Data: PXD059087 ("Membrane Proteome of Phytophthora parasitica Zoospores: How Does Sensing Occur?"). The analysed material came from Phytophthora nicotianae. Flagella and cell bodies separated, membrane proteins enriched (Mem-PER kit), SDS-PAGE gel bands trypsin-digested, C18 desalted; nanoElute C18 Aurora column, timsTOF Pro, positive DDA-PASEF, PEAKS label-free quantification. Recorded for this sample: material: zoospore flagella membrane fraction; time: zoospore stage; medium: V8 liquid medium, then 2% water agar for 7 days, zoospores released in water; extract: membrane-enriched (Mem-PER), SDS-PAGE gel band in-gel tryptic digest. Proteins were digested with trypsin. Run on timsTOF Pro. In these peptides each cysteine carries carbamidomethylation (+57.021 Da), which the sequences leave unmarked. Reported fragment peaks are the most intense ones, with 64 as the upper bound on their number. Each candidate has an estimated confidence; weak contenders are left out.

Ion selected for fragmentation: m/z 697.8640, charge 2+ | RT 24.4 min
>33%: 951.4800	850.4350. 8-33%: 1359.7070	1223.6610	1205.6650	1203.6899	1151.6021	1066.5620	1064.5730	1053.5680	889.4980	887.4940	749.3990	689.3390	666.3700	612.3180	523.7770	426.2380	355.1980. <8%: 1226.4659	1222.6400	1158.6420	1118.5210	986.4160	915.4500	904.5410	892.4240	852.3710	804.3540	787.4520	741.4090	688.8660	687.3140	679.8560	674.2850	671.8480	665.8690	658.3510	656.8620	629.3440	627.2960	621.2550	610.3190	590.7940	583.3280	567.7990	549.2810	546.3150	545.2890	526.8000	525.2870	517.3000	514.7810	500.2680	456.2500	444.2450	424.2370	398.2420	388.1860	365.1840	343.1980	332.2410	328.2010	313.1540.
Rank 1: TAASLTTM(ox)AAEALK (0.90)
Modified residues: oxidation on M8
Matched intensity: 46%
Bond coverage: 6 of 13
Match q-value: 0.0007
Precursor neutral mass: 1393.713 Da
Order taken from the database: T1-A2, M8-K14
Ion assignments: 749.40 y7; 850.44 y8 +T; 951.48 y9 +T; 1064.57 y10 +L; 1151.60 y11 +S; 1222.64 y12 +A; 444.25 b5; 545.29 b6 +T; 523.78 y10-H2O(2+); 567.80 y11-NH3(2+); 1158.64 y12-CH4SO; 313.15 b4-H2O; 426.24 b5-H2O; 517.30 a6; 665.87 precursor-CH4SO(2+); 688.87 precursor-H2O(2+); 689.34 precursor-NH3(2+); 343.20 int(AASL)